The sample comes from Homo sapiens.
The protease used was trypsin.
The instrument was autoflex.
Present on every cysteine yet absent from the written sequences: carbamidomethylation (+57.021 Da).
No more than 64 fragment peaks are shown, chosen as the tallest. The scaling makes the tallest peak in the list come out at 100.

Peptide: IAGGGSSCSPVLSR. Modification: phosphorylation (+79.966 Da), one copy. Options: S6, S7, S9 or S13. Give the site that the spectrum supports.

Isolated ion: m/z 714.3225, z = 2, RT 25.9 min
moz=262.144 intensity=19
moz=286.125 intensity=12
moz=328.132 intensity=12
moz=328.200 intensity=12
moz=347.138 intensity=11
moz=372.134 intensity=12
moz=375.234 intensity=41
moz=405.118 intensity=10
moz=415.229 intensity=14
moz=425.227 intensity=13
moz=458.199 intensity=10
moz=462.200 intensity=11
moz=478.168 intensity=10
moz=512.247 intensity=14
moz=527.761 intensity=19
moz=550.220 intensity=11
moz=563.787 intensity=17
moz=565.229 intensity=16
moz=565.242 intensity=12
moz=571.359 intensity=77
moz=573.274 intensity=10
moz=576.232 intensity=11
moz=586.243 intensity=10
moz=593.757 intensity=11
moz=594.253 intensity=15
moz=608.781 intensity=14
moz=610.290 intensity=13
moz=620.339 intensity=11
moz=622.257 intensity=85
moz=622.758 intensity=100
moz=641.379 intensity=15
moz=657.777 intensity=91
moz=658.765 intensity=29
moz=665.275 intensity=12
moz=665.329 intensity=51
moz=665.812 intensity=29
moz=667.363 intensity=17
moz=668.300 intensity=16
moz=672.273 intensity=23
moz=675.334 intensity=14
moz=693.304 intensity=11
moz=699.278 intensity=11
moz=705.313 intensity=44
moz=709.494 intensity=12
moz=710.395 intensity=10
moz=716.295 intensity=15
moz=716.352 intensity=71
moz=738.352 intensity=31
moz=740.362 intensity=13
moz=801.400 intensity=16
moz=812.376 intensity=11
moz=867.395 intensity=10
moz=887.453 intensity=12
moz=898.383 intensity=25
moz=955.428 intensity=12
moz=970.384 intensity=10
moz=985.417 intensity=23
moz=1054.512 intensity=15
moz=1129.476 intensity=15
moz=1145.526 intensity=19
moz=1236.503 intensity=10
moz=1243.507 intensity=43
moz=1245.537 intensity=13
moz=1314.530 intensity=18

With the modification at S9, the peptide reads IAGGGSSCS[+79.9663]PVLSR. On the basis of y6 at 738.352 and y7 at 898.383, the site that fits is S9, not S7. Putting the modification on S9 matches y6 at 738.352, y7 at 898.383 and y8 at 985.417; putting it on S6 does not. Evidence: y3 at 375.234 and y5 at 571.359. Fits S9. Does not fit S13.

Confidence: secure, 99%
Peak identities:
  375.234 y3
  512.247 b7-H2O
  565.242 y10^2
  571.359 y5
  573.274 y12-H3PO4^2
  593.757 y11^2
  608.781 y13-H3PO4^2
  622.257 y12^2
  622.758 y12^2 iso1
  657.777 y13^2
  665.329 precursor-H3PO4^2
  672.273 b8-H2O
  705.313 precursor-H2O^2
  738.352 y6
  887.453 y8-H3PO4
  898.383 y7
  955.428 b11-H3PO4
  985.417 y8
  1129.476 y10
  1145.526 y12-H3PO4
  1243.507 y12
  1314.530 y13